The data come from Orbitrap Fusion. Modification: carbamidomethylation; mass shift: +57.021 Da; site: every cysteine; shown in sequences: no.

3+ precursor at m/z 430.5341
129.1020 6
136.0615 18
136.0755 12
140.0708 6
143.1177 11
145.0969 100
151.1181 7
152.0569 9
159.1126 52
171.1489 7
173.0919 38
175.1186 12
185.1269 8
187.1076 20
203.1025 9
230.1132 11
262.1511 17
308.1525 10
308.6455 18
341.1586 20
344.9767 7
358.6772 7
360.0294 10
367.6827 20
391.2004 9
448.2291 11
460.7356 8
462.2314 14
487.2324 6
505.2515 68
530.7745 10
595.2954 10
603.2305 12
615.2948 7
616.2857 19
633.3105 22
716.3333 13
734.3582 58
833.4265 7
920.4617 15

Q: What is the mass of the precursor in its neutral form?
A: (m/z − 1.00728) × 3 = 1288.580 Da.

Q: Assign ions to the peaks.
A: y1 +R[+10.0083] 185.1269; y5 603.2305; b2 +TA 173.0919; y3-H3PO4 391.2004; y4-H3PO4 448.2291; y5-H3PO4 505.2515; y6-H3PO4 633.3105; y7-H3PO4 734.3582; y7-H3PO4++ 367.6827; y8-H3PO4 833.4265; b10-H2O 920.4617; b10-H2O++ 460.7356; a2 145.0969; int VS-CO 159.1126; int VS 187.1076; int TQ 230.1132

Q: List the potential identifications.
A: TAVSVTQGGHS[+79.9663]R[+10.0083] (confident)